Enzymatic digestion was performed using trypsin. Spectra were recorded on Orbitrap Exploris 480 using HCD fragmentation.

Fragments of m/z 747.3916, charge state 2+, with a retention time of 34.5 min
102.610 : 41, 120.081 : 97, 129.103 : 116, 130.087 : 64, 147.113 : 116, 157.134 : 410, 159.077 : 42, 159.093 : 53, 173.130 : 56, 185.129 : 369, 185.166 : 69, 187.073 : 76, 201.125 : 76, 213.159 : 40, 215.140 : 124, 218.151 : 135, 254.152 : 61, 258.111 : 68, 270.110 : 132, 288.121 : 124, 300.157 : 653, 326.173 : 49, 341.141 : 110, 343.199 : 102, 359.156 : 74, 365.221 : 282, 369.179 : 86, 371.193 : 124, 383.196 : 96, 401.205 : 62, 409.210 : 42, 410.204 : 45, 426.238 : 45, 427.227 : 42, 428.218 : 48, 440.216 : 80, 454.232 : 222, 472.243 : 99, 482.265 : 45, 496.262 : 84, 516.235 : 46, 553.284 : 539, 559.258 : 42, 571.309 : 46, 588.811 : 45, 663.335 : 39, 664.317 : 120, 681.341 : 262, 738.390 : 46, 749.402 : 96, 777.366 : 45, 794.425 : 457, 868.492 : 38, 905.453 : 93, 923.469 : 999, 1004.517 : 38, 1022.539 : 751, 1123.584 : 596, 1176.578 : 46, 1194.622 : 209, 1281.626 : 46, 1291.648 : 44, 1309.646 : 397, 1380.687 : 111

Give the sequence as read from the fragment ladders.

From precursor m/z 747.3916 and charge 2+, the neutral mass comes to 1492.769 Da.

From the C-terminus, the y series, with water plus one proton (19.018) as its origin:
y1 147.113: +128.095 = K
y2 218.151: +71.038 = A
y3 365.221: +147.070 = F
y4 496.262: +131.041 = M
y5 553.284: +57.022 = G
y6 681.341: +128.057 = Q
y7 794.425: +113.084 = L/I
y8 923.469: +129.044 = E
y9 1022.539: +99.070 = V
y10 1123.584: +101.045 = T
y11 1194.622: +71.038 = A
y12 1309.646: +115.024 = D
y13 1380.687: +71.041 = A
Subtract the last y ion from the whole peptide (MH+): 113.09 = L/I

The b series is read from the N-terminus and starts from a proton (1.007):
b2 185.129: +184.122 = a gap that fits A + L/I (order open)
b3 300.157: +115.028 = D
b4 371.193: +71.036 = A
b5 472.243: +101.050 = T
b6 571.309: +99.066 = V

We match the spectrum to LADATVELQGMFAK, calculated mass 1492.760 Da. Caveat: nothing in these steps tells L from I.

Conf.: confident
Matched peaks:
120.081: immonium F
129.103: y1-18
130.087: y1-17
147.113: y1
157.134: a2
159.077: internal AD-28
185.129: b2
187.073: internal AD
201.125: y2-17
218.151: y2
258.111: internal ADA
270.110: internal DAT-18
288.121: internal DAT
300.157: b3
343.199: a4
359.156: internal ADAT
365.221: y3
371.193: b4
401.205: internal ATVE
428.218: internal ELQG
454.232: b5-18
472.243: b5
496.262: y4
553.284: y5
571.309: b6
588.811: y11-18^2+
664.317: y6-17
681.341: y6
738.390: p-18^2+
794.425: y7
905.453: y8-18
923.469: y8
1022.539: y9
1123.584: y10
1194.622: y11
1291.648: y12-18
1309.646: y12
1380.687: y13